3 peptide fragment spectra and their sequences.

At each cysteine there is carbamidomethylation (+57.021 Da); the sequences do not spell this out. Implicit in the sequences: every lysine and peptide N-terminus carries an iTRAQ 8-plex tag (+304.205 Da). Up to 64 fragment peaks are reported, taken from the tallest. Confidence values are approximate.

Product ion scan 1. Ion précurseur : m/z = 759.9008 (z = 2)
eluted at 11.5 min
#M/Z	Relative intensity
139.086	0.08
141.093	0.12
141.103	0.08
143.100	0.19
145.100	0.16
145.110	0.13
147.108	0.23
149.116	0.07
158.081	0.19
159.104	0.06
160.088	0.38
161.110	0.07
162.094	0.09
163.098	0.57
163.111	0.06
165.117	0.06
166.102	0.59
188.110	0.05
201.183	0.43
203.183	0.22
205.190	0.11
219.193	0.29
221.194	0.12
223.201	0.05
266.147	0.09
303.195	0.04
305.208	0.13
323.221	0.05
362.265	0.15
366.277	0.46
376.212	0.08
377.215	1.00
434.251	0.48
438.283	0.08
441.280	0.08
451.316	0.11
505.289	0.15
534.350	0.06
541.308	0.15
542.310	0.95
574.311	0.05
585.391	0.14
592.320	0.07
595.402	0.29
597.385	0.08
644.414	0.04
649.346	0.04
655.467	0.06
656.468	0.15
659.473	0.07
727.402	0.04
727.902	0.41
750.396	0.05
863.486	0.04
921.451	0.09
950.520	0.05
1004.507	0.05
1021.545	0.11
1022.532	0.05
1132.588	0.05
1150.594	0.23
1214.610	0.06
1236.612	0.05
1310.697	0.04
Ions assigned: 305.208 intact tag | 434.251 b_1 | 451.316 y_1 | 505.289 b_2 | 534.350 y_2-CH4SO | 574.311 b_3-H2O | 592.320 b_3 | 649.346 b_4 | 727.902 precursor-CH4SO 2+ | 750.396 b_5 | 863.486 y_6-CH4SO | 921.451 b_7 | 950.520 y_7-CH4SO | 1021.545 y_8-CH4SO
Putative peptide: EASGTGNM[+15.9949]K
Assignment confidence: 0.90
Chemical formula: C48[13C]14H107N17[15N]2O22S
Matched intensity: 17%
Order not shown by the fragments: G6-N7

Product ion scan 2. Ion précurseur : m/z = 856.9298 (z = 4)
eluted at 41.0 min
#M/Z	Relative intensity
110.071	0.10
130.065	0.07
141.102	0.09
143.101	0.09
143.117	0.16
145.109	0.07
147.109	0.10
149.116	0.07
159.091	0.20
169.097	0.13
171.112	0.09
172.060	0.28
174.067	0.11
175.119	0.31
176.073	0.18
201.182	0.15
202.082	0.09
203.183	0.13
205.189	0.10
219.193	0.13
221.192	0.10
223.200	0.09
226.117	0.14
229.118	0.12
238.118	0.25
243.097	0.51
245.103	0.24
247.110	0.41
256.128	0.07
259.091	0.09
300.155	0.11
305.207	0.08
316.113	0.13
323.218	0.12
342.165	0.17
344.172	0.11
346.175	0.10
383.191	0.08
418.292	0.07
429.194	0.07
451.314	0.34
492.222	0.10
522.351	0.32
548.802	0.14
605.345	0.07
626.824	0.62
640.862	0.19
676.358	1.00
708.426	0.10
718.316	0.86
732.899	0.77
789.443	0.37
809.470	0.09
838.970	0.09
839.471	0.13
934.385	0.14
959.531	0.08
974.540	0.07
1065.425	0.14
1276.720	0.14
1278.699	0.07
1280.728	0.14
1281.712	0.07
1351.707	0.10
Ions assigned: 175.119 y_1 | 238.118 int. PAS-H2O | 256.128 int. PAS | 316.113 int. EEG | 323.218 b_3 2+ | 346.175 int. IMT | 492.222 y_4 | 626.824 b_8 2+ | 676.358 b_9 2+ | 718.316 y_6 | 732.899 b_10 2+ | 789.443 b_11 2+ | 838.970 b_12 2+ | 839.471 b_12 2+ iso1 | 934.385 y_8 | 1065.425 y_9 | 1351.707 b_9
Putative peptide: ALREEGYEVILVNSNPASIMTDPEMADR
Assignment confidence: 0.90
Chemical formula: C139[13C]7H238N39[15N]O50S2
Matched intensity: 45%
Order not shown by the fragments: A1-R3, E4-E8, N13-I19, T21-D22, P23-E24, M25-D27

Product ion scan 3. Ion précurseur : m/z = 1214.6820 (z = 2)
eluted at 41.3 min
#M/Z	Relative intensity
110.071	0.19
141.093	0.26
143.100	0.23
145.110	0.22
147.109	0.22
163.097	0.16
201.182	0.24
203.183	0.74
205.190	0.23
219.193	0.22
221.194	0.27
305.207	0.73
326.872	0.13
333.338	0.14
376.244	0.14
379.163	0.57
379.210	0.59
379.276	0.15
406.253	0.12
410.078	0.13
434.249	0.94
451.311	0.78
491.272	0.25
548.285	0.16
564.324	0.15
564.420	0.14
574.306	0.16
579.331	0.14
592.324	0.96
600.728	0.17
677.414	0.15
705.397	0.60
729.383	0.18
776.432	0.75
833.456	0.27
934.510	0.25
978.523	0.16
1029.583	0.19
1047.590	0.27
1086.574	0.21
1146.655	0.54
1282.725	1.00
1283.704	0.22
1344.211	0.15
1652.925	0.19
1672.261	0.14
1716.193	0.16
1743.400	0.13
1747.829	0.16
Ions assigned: 305.207 intact tag | 406.253 a_1 | 434.249 b_1 | 451.311 y_1 | 491.272 b_2 | 564.324 a_3 | 574.306 b_3-H2O | 592.324 b_3 | 705.397 b_4 | 776.432 b_5 | 833.456 b_6 | 934.510 b_7 | 1029.583 b_8-H2O | 1047.590 b_8 | 1086.574 y_7 | 1146.655 b_9 | 1282.725 y_9 | 1652.925 y_13
Putative peptide: EGTIAGTIVPVLCGSAFK
Assignment confidence: 0.98
Chemical formula: C95[13C]14H182N26[15N]2O31S
Matched intensity: 55%
Order not shown by the fragments: P10-V11, L12-F17

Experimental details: Species sampled: Microcystis aeruginosa. The study asks how phosphorus limitation changes the proteome of the bloom-forming cyanobacterium Microcystis aeruginosa FACHB-905 and its microcystin production. Cultures were grown for 7 days at 5.4, 0.054 or 0 mg/L phosphorus, and biological replicates were combined in one 8-plex iTRAQ experiment. The runs are the 15 SCX fractions of that single labelled mixture. Sample conditions: strain: FACHB-905; material: cells; medium: BG-11 with varied phosphorus; time: 7 days; mixed conditions: phosphorus 5.4 mg/L (2 replicates), 0.054 mg/L (3 replicates), 0 mg/L (3 replicates); fraction: SCX fraction 8. Protein digestion was performed with trypsin. Precursors were fragmented using HCD; instrument: Q Exactive HF.